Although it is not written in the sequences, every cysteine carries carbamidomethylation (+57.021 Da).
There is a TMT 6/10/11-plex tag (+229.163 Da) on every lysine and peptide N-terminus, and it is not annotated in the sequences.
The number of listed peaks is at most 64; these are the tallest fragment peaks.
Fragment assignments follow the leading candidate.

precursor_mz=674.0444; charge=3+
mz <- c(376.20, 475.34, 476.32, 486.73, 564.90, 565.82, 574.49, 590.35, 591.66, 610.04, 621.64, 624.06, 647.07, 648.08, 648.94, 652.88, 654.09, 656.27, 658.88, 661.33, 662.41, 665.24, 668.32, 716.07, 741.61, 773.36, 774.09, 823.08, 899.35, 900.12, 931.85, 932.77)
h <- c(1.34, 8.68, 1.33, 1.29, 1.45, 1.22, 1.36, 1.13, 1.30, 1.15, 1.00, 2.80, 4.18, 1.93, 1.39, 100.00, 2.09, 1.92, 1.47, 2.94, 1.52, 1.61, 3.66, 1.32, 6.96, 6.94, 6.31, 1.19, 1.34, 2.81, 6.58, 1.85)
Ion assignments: 661.33 [y(4)]; 647.07 [y(10)^2+]; 624.06 [b(10)^2+]; 475.34 [y(2) or b(3)]; 668.32 [parent-18^3+]; 662.41 [y(4) isotope]
Best hit: TGSRPASNM[+15.9949]VIADVK
Probability correct: 98%
Error: -3.7 ppm
Share of listed intensity explained: 13%
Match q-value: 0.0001
Measured neutral mass: 2019.111 Da
Termini: one end was not made by the enzyme
Stretches of unproven order: T1-P5, A6-V10, A12-K15

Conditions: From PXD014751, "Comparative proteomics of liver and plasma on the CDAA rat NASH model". Sample origin: Rattus norvegicus. Sample details: strain: Han Wistar (RjHan:WI); time: 12 weeks on diet; diet: CDAA and CSAA animals mixed in one TMT plex. Proteins were subjected to digestion with trypsin. MS instrument: Orbitrap Fusion Lumos | fragmentation: CID. Fragment m/z values are accurate only to about 0.5.